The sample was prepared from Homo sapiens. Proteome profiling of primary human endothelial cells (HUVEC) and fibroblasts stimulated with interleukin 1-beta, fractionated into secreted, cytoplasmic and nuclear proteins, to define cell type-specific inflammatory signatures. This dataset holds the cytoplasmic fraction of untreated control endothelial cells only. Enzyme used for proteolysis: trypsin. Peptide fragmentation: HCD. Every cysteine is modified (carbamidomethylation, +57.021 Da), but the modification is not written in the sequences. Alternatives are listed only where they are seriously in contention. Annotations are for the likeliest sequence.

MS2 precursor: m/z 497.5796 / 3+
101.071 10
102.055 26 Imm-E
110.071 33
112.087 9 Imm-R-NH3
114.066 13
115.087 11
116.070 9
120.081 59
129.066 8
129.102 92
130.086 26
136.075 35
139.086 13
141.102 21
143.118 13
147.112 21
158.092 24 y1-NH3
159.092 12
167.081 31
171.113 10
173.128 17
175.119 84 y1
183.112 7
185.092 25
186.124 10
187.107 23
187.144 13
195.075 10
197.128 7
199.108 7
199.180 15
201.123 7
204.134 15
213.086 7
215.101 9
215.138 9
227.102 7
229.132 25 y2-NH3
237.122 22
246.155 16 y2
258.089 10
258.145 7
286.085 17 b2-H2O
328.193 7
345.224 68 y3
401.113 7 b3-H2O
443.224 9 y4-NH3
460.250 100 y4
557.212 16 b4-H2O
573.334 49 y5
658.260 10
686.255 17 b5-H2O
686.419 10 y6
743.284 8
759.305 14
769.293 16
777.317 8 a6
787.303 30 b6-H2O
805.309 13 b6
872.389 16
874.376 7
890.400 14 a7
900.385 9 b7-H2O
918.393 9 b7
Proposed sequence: [Carbamyl]-EMDRETLIDVAR
P(correct): 99%
PTMs: carbamylation on the N-terminus | Molecular formula: C60H103N19O23S | Intensity explained: 44% | From protein: T-complex protein 1 subunit zeta (CCT6A, P40227) | Location: 142-153 | Taxon: Homo sapiens | Neutral mass: 1489.717 Da